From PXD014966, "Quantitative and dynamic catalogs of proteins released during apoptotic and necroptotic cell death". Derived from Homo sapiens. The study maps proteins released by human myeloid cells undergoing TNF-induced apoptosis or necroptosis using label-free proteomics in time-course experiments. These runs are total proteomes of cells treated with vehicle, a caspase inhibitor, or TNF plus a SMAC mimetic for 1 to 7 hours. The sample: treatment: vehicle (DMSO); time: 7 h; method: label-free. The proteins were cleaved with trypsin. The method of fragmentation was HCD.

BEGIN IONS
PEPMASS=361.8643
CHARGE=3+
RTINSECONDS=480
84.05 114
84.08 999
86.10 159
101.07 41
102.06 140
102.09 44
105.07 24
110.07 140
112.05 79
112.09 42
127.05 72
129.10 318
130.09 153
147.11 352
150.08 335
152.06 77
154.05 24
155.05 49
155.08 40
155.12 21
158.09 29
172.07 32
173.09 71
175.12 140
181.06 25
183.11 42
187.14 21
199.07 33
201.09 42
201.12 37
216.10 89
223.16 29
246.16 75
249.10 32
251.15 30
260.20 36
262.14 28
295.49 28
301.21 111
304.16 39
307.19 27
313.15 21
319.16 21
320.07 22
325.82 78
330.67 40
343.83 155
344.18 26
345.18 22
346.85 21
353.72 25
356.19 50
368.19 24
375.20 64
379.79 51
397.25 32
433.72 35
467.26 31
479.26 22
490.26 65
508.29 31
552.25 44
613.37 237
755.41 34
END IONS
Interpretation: KAETEQHIK (99%)
Mods: none | Precursor mass error: -0.9 ppm | Matched intensity: 50% | Bond coverage: 4 of 8 | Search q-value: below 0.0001 | From protein: Arf-GAP with Rho-GAP domain, ANK repeat and PH domain-containing protein 1 (ARAP1, Q96P48) | Observed mass: 1082.571 Da | Order not fixed by the main ion series: K1-E3, T4-Q6
Fragment assignments:
  84.05 imm(E-H2O)
  84.08 imm(K-NH3)
  86.10 imm(L/I)
  101.07 imm(Q)
  102.06 imm(E)
  110.07 imm(H)
  129.10 y1-H2O
  130.09 y1-NH3
  147.11 y1
  183.11 b2-NH3
  260.20 y2
  356.19 precursor-NH3^3
  397.25 y3
  433.72 y7-H2O^2
  508.29 y4-NH3
  755.41 y6